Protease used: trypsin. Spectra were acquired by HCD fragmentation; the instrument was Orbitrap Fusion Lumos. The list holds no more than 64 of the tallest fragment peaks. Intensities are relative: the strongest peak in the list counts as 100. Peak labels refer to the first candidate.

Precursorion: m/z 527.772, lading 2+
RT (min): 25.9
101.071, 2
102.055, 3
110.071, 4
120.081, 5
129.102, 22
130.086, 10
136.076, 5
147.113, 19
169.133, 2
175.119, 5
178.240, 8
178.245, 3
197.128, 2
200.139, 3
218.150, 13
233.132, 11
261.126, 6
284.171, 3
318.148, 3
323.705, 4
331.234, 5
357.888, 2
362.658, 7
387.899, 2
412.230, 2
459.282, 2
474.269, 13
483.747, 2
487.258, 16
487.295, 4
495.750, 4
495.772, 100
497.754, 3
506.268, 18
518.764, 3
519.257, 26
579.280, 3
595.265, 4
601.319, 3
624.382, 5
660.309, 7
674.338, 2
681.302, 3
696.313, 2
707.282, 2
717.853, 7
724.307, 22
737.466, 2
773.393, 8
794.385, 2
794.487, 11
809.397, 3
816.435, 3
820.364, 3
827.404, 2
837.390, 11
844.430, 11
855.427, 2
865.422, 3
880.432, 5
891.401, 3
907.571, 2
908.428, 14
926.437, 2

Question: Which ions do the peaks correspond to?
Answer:
147.113 y1+ +K
218.150 y2+ +A
331.234 y3+ +L
855.427 y7+
595.265 b4+
724.307 b5+ +E
362.658 b5++
837.390 b6+ +L
908.428 b7+ +A
129.102 y1-H2O+
130.086 y1-NH3+
200.139 y2-H2O+
660.309 b5-CH4SO+
707.282 b5-NH3+
773.393 b6-CH4SO+
820.364 b6-NH3+
844.430 b7-CH4SO+
891.401 b7-NH3+
696.313 a5+
809.397 a6+
880.432 a7+
495.772 precursor-CH4SO++
518.764 precursor-H2O++
519.257 precursor-NH3++
102.055 E immonium
120.081 F immonium

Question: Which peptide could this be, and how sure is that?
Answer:
1) [Carbamyl]-RFTM[Oxidation]ELAK | 85%
2) anything else | 15%

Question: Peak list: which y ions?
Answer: y1, y2, y3 and y7.